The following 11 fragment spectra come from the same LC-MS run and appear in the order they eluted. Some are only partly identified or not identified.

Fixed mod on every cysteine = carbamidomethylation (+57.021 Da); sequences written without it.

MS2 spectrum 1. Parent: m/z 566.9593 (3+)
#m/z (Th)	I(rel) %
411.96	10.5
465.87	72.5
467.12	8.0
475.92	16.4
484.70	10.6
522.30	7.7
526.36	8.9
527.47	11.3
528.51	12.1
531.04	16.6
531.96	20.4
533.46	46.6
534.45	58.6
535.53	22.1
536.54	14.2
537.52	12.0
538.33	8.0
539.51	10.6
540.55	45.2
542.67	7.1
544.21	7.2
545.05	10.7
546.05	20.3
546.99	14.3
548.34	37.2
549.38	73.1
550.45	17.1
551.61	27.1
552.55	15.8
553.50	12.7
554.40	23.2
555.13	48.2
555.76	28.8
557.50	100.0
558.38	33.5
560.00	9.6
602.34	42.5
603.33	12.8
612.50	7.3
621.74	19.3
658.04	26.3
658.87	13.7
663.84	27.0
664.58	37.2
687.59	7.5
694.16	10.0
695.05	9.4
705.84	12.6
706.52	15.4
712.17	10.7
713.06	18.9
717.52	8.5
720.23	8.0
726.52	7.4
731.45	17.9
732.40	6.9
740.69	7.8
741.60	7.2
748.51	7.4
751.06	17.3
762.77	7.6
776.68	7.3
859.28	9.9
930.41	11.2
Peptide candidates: {"TPIKQNTGQEPTEQK": 0.98}
Calculated mass: 1697.8584 Da; Intensity explained: 20%; Bonds covered: 6 of 14; Source protein: Mitochondria-eating protein C-terminal domain-containing protein (A0A8W8KIX6); Species: Magallana gigas; Order not fixed by the main ion series: I3-G8, P11-E13, Q14-K15
Identified fragments:
m/z 602.34: y5
m/z 731.45: y6 +E
m/z 859.28: y7 +Q
m/z 751.06: y13(2+)
m/z 533.46: y14(3+) +P
m/z 484.70: b9(2+)
m/z 549.38: b10(2+) +E
m/z 713.06: b13(2+) +PTE
m/z 603.33: y5 iso1
m/z 732.40: y6 iso1

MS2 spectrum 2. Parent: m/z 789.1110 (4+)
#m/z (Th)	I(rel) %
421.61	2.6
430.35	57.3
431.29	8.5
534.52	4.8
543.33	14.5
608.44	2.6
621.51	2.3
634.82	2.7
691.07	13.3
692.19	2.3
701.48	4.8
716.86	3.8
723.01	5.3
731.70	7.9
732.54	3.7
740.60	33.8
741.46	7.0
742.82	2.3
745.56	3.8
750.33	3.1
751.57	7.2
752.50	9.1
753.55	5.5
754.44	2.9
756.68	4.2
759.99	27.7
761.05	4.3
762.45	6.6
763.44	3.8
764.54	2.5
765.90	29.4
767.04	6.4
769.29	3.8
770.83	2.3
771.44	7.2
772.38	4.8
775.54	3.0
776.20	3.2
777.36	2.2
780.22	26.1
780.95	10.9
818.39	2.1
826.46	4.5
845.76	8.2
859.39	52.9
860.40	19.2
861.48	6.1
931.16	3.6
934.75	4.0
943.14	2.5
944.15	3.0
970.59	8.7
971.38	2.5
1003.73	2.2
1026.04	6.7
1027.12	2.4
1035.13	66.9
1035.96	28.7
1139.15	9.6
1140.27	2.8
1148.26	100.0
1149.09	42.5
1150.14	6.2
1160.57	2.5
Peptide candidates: {"SEETPKPDETTADTPKPDEPEPAAQEESK": 0.90}
Calculated mass: 3152.4157 Da; Intensity explained: 52%; Bonds covered: 6 of 28; Order not fixed by the main ion series: S1-T14, P15-E19, P20-E21, Q25-K29
Identified fragments:
m/z 691.07: y6
m/z 762.45: y7 +A
m/z 859.39: y8 +P
m/z 430.35: y8(2+)
m/z 543.33: y10(2+) +PE
m/z 826.46: y15(2+)
m/z 1035.13: b19(2+)
m/z 1148.26: b21(2+) +PE
m/z 765.90: b21(3+)
m/z 845.76: b24(3+) +PAA
m/z 1139.15: b21-18(2+)
m/z 692.19: y6 iso1
m/z 763.44: y7 iso1
m/z 860.40: y8 iso1

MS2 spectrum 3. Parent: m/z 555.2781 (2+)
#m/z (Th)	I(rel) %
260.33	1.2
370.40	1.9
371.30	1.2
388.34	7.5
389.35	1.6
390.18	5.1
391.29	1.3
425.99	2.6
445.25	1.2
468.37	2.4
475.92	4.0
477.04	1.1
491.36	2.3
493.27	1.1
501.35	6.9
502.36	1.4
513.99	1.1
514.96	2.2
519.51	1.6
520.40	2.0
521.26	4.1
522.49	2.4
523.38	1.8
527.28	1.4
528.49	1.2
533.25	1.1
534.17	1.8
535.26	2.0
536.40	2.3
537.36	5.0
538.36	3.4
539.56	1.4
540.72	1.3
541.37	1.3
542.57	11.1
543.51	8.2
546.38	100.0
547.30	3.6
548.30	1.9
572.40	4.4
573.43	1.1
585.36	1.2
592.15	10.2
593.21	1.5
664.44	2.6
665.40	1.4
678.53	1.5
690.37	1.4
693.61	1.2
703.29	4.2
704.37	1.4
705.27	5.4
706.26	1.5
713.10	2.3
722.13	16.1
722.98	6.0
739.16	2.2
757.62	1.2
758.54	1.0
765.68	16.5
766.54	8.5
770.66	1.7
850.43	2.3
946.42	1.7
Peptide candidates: {"QMM[Oxidation]MAIQIK": 0.70, "QM[Oxidation]MMAIQIK": 0.25}
Positional isomers that this scan does not fully resolve.
Identified fragments under the best match:
m/z 388.34: y3 +QIK
m/z 501.35: y4 +I
m/z 572.40: y5 +A
m/z 703.29: y6 +M
m/z 491.36: y8(2+) +MM[Oxidation]
m/z 722.13: b6
m/z 390.18: b3-17
m/z 521.26: b4-17
m/z 592.15: b5-17
m/z 705.27: b6-17
m/z 546.38: parent-18(2+)
m/z 389.35: y3 iso1
m/z 391.29: b3-17 iso1
m/z 502.36: y4 iso1
m/z 573.43: y5 iso1
m/z 593.21: b5-17 iso1
m/z 706.26: b6-17 iso1
m/z 722.98: b6 iso1

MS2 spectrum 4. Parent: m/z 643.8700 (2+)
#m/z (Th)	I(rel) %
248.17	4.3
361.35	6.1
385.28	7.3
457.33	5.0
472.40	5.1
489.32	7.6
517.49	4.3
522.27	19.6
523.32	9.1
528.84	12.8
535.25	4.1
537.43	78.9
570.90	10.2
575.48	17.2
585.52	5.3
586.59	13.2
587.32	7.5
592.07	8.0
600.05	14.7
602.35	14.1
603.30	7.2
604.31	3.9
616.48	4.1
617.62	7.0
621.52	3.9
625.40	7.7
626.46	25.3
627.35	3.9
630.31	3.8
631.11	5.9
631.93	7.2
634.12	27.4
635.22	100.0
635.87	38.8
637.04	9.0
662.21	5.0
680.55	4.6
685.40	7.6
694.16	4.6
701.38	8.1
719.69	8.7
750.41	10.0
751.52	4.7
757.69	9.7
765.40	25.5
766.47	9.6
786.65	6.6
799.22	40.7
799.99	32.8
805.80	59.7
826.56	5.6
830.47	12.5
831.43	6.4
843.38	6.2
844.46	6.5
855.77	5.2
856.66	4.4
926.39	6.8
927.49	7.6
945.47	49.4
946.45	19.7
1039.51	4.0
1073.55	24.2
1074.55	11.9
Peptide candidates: {"NVKDEVLQLTK": 0.99}
Calculated mass: 1285.7242 Da; Intensity explained: 43%; Bonds covered: 9 of 10; Order not fixed by the main ion series: N1-V2
Identified fragments:
m/z 248.17: y2 +TK
m/z 361.35: y3 +L
m/z 489.32: y4 +Q
m/z 602.35: y5 +L
m/z 701.38: y6 +V
m/z 830.47: y7 +E
m/z 945.47: y8 +D
m/z 1073.55: y9 +K
m/z 537.43: y9(2+)
m/z 457.33: b4
m/z 685.40: b6 +EV
m/z 926.39: b8 +LQ
m/z 1039.51: b9 +L
m/z 570.90: b10(2+) +T
m/z 927.49: y8-18
m/z 635.22: parent-18(2+)
m/z 603.30: y5 iso1
m/z 831.43: y7 iso1
m/z 946.45: y8 iso1
m/z 1074.55: y9 iso1

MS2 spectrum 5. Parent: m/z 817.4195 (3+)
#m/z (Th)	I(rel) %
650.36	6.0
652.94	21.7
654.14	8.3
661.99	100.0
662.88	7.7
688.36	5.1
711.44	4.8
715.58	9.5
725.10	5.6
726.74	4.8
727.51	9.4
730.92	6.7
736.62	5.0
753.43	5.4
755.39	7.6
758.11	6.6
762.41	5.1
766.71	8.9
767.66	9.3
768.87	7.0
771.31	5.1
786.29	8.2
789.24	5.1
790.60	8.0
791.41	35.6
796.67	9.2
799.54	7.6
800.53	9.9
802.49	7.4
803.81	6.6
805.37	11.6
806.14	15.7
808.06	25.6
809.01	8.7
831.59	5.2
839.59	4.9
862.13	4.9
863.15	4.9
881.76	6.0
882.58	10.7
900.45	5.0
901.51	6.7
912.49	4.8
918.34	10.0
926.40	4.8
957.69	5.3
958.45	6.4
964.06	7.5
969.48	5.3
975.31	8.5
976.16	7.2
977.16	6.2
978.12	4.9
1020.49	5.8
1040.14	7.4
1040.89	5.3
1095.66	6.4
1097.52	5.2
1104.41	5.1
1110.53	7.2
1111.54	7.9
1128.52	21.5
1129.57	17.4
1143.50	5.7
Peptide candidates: {"LTSVTWTEPIPQGATIQESTYK": 0.90}
Calculated mass: 2449.2377 Da; Intensity explained: 34%; Bonds covered: 7 of 21; Order not fixed by the main ion series: L1-T5, T7-E8, P9-I10, P11-Q12, G13-A14, T15-I16, Q17-K22
Identified fragments:
m/z 755.39: y6
m/z 969.48: y8 +TI
m/z 1097.52: y10 +GA
m/z 661.99: y12(2+) +PQ
m/z 766.71: y14(2+) +PI
m/z 975.31: y17(2+) +WTE
m/z 688.36: b6
m/z 918.34: b8 +TE
m/z 1128.52: b10 +PI
m/z 652.94: y12-18(2+)
m/z 1129.57: b10 iso1

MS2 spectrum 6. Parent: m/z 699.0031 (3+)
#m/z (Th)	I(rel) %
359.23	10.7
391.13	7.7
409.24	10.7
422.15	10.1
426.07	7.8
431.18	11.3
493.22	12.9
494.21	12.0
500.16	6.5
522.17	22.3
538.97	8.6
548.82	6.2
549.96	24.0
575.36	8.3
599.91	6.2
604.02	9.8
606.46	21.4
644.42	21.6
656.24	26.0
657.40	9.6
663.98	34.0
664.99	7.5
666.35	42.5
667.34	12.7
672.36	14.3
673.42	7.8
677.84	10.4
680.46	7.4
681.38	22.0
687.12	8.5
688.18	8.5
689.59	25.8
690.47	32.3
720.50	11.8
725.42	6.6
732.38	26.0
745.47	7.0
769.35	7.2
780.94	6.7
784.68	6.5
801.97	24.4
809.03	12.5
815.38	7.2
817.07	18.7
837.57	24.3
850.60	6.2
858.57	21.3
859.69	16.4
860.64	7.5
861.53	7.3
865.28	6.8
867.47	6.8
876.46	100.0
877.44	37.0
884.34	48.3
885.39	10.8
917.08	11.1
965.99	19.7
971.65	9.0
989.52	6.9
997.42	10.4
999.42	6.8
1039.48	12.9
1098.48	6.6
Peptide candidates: {"AVEREDGLEVIDIYADCK": 0.90}
Calculated mass: 2093.9939 Da; Intensity explained: 34%; Bonds covered: 7 of 17; Order not fixed by the main ion series: A1-E9, D16-K18
Identified fragments:
m/z 422.15: y3 +DCK
m/z 493.22: y4 +A
m/z 656.24: y5 +Y
m/z 769.35: y6 +I
m/z 884.34: y7 +D
m/z 997.42: y8 +I
m/z 548.82: y9(2+) +V
m/z 999.42: b9
m/z 500.16: b9(2+)
m/z 1098.48: b10 +V
m/z 549.96: b10(2+)
m/z 606.46: b11(2+) +I
m/z 663.98: b12(2+) +D
m/z 720.50: b13(2+) +I
m/z 801.97: b14(2+) +Y
m/z 837.57: b15(2+) +A
m/z 965.99: b17-18(2+)
m/z 672.36: a6
m/z 657.40: y5 iso1
m/z 885.39: y7 iso1

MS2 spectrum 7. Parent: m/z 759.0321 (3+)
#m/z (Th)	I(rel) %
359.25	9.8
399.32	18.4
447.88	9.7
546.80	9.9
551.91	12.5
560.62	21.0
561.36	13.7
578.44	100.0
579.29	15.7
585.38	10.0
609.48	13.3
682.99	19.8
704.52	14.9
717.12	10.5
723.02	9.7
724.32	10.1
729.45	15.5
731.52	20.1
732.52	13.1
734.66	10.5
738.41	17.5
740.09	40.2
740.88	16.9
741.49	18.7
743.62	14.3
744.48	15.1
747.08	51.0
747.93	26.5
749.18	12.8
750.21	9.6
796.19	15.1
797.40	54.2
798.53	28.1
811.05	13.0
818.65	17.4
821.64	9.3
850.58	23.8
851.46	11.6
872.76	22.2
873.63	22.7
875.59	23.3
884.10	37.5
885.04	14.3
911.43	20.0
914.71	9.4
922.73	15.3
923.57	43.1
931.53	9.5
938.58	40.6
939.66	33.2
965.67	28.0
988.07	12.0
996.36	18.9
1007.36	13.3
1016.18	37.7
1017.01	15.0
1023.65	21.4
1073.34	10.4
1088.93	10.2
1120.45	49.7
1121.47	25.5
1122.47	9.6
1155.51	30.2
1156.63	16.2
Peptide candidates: {"DETYMRPNIPFNPDAEIPR": 0.99}
Calculated mass: 2274.0739 Da; Intensity explained: 41%; Bonds covered: 11 of 18; Source protein: Complex III assembly factor LYRM7 (A0A8W8LBQ1); Species: Magallana gigas; Order not fixed by the main ion series: D1-E2, P7-N8, P13-D14, A15-R19
Identified fragments:
m/z 585.38: y5
m/z 797.40: y7 +PD
m/z 911.43: y8 +N
m/z 1155.51: y10 +PF
m/z 578.44: y10(2+)
m/z 818.65: y14(2+)
m/z 884.10: y15(2+) +M
m/z 965.67: y16(2+) +Y
m/z 1016.18: y17(2+) +T
m/z 796.19: b6
m/z 1007.36: b8 +PN
m/z 1120.45: b9 +I
m/z 609.48: b10(2+) +P
m/z 740.09: b12(2+) +FN
m/z 682.99: b11(2+) or y12-18(2+)
m/z 798.53: y7 iso1
m/z 1121.47: b9 iso1
m/z 1156.63: y10 iso1

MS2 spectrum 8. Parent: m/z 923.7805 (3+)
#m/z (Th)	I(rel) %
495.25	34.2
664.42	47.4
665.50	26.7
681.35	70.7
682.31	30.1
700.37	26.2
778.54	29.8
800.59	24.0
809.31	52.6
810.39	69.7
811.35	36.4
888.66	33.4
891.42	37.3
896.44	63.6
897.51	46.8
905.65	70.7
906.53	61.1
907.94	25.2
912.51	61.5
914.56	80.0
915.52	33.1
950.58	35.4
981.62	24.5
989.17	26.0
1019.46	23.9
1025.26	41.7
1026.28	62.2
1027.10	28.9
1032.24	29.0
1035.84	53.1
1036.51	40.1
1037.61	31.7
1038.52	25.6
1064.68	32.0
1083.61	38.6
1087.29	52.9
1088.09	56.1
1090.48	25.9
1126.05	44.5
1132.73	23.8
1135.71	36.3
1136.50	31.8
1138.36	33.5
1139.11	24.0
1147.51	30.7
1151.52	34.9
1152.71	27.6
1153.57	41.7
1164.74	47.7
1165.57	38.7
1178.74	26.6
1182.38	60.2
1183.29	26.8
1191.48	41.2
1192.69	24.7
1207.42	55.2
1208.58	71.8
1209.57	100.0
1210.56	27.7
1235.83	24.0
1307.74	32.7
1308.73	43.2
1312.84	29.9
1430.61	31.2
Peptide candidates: {"EQIESLGGQFLEVSVQESGAGEGGYAK": 0.90}
Calculated mass: 2768.3141 Da; Intensity explained: 23%; Bonds covered: 8 of 26; Source protein: NAD(P) transhydrogenase, mitochondrial (CGI_10012611, K1QU53); Species: Magallana gigas; Order not fixed by the main ion series: E1-E4, S5-L6, G7-Q9, F10-V15, Q16-E17, G19-A20, G21-E22, G23-K27
Identified fragments:
m/z 495.25: y5
m/z 681.35: y7 +GE
m/z 809.31: y9 +GA
m/z 896.44: y10 +S
m/z 1153.57: y12 +QE
m/z 914.56: y18(2+)
m/z 1035.84: y21(2+) +GGQ
m/z 1135.71: y23(2+) +SL
m/z 700.37: b6
m/z 1138.36: b22(2+)
m/z 1064.68: b21-18(2+)
m/z 682.31: y7 iso1
m/z 897.51: y10 iso1

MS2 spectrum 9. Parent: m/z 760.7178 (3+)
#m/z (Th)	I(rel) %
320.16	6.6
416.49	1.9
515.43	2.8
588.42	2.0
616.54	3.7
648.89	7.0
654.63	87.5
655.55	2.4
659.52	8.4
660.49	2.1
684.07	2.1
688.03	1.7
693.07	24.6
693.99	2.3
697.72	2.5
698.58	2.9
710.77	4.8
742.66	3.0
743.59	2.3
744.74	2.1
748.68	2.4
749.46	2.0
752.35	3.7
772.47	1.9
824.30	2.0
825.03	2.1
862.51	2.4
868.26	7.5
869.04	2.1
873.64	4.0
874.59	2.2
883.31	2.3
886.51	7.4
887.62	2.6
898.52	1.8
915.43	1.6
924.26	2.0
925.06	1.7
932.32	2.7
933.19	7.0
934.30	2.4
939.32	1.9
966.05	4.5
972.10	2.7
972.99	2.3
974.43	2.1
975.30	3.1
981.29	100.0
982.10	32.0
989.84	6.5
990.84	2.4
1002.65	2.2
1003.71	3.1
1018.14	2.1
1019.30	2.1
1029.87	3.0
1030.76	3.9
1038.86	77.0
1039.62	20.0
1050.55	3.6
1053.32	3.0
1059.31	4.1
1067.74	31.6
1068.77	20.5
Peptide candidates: {"GFDPESEVLKEYENQVLGVK": 0.99}
Calculated mass: 2279.1321 Da; Intensity explained: 45%; Bonds covered: 7 of 19; Source protein: CDGSH iron sulfur domain-containing protein 3, mitochondrial (CGI_10011024, K1PIR9); Species: Magallana gigas; Order not fixed by the main ion series: G1-F2, P4-L9, K10-Y12, E13-Q15, V16-G18
Identified fragments:
m/z 515.43: y5
m/z 886.51: y8 +ENQ
m/z 981.29: y17(2+)
m/z 1038.86: y18(2+) +D
m/z 693.07: y18(3+)
m/z 320.16: b3 +GFD
m/z 974.43: b9
m/z 1018.14: b18(2+)
m/z 1067.74: b19(2+) +V
m/z 887.62: y8 iso1

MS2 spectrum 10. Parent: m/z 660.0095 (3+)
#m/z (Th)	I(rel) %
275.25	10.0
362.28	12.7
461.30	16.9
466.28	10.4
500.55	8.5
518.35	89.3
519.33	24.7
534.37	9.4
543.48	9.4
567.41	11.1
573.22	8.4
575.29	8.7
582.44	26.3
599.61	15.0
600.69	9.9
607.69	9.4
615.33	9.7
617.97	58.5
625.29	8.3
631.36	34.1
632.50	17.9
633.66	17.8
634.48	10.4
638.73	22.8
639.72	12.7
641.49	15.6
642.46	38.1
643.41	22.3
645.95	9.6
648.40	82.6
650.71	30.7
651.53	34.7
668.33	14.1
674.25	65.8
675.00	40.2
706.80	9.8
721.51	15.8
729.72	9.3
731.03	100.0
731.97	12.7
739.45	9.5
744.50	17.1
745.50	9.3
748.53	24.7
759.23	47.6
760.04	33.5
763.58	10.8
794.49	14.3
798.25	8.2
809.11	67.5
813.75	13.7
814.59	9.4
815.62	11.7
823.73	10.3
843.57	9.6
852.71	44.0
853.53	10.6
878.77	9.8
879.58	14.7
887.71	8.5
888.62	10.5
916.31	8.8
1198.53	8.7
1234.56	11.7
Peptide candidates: {"TPDDGAQTTLYALLGVSAGK": 0.90}
Calculated mass: 1977.0055 Da; Intensity explained: 49%; Bonds covered: 7 of 19; Order not fixed by the main ion series: T1-Y11, A18-K20
Identified fragments:
m/z 275.25: y3 +AGK
m/z 362.28: y4 +S
m/z 461.30: y5 +V
m/z 518.35: y6 +G
m/z 631.36: y7 +L
m/z 744.50: y8 +L
m/z 815.62: y9 +A
m/z 582.44: b11(2+)
m/z 1234.56: b12 +A
m/z 617.97: b12(2+)
m/z 674.25: b13(2+) +L
m/z 731.03: b14(2+) +L
m/z 759.23: b15(2+) +G
m/z 809.11: b16(2+) +V
m/z 852.71: b17(2+) +S
m/z 668.33: b7-17
m/z 843.57: b17-18(2+)
m/z 519.33: y6 iso1
m/z 632.50: y7 iso1
m/z 745.50: y8 iso1

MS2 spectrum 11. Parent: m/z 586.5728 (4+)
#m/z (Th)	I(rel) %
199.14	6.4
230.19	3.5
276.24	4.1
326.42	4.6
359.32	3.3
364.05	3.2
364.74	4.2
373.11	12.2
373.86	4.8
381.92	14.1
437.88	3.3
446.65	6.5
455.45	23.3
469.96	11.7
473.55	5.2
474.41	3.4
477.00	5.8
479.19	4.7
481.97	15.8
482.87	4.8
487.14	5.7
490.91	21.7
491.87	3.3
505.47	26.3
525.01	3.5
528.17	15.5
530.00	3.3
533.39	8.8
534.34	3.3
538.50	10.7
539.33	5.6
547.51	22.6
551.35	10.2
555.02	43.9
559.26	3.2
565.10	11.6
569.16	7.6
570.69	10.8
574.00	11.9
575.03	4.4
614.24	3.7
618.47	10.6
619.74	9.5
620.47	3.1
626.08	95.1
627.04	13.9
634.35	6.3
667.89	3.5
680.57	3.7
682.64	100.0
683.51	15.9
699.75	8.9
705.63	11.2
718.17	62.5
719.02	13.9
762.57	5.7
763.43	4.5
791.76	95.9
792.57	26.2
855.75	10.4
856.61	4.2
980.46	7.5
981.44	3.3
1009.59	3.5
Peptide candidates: {"TKEQFQFALAAVAEEVHAILK": 0.99}
Calculated mass: 2342.2634 Da; Intensity explained: 73%; Bonds covered: 13 of 20; Order not fixed by the main ion series: T1-K2, V16-A18, I19-K21
Identified fragments:
m/z 373.11: y3 +ILK
m/z 680.57: y6 +VHA
m/z 469.96: y8(2+) +EE
m/z 1009.59: y9 +A
m/z 505.47: y9(2+)
m/z 555.02: y10(2+) +V
m/z 626.08: y12(2+) +AA
m/z 682.64: y13(2+) +L
m/z 718.17: y14(2+) +A
m/z 791.76: y15(2+) +F
m/z 528.17: y15(3+)
m/z 855.75: y16(2+) +Q
m/z 570.69: y16(3+)
m/z 619.74: y17(3+) +F
m/z 705.63: y19(3+) +EQ
m/z 230.19: b2 +TK
m/z 359.32: b3 +E
m/z 487.14: b4 +Q
m/z 634.35: b5 +F
m/z 762.57: b6 +Q
m/z 381.92: b6(2+)
m/z 980.46: b8 +FA
m/z 490.91: b8(2+)
m/z 547.51: b9(2+) +L
m/z 618.47: b11(2+) +AA
m/z 667.89: b12(2+) +V
m/z 574.00: b10-18(2+)
m/z 455.45: b7(2+) or y13(3+)
m/z 981.44: b8 iso1

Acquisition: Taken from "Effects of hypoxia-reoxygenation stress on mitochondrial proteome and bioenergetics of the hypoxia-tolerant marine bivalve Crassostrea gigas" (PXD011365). Source species: Magallana gigas. Sample conditions: material: gill mitochondria; extract: phosphoprotein-enriched mitochondrial proteins. Proteins were digested with trypsin. The fragments were produced by CID. Expect fragment mass errors of up to 0.5 m/z.